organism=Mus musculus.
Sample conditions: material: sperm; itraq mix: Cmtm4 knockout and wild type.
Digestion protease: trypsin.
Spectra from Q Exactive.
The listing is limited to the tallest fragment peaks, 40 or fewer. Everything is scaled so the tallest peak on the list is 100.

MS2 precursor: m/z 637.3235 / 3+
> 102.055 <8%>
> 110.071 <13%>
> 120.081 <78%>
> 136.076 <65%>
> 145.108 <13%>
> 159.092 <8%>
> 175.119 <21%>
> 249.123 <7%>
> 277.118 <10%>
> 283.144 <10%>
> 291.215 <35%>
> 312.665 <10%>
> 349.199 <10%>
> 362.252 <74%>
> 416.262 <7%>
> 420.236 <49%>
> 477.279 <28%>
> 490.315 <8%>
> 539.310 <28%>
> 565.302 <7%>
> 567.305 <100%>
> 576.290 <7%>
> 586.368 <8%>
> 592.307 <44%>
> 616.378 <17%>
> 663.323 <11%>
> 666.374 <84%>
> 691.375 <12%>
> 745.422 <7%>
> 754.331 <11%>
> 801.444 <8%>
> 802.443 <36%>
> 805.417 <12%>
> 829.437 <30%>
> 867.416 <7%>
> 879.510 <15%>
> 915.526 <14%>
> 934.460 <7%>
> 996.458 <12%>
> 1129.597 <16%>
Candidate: [iTRAQ4plex]-GFAFVYFENVDDAK[iTRAQ4plex]
Confidence: firm, 99%
Mods: an iTRAQ 4-plex tag on the N-terminus and an iTRAQ 4-plex tag on K14
Formula: C85[13C]6H128N18[15N]2O25
Monoisotopic mass: 1908.9501 Da
Precursor error: -0.8 ppm
Cleavages seen: 12 of 13
Protein: Transformer-2 protein homolog beta (Tra2b, P62996)
Protein positions: 160-173
Precursor neutral mass: 1908.949 Da
Fragment assignments: b4+ (567.31); b5+ (666.37); imm F (120.08); y2+ (362.25); imm Y (136.08); b3+ (420.24); y4+ (592.31); y1+ (291.22); b6+ (829.44); a4+ (539.31); y3+ (477.28); intact tag (145.11); y6+ (805.42); y5+ (691.38); y10-H2O++ (663.32); int(FE) (277.12); b2+ (349.20); a6+ (801.44); imm E (102.06); y7+ (934.46); int(FE-CO) (249.12)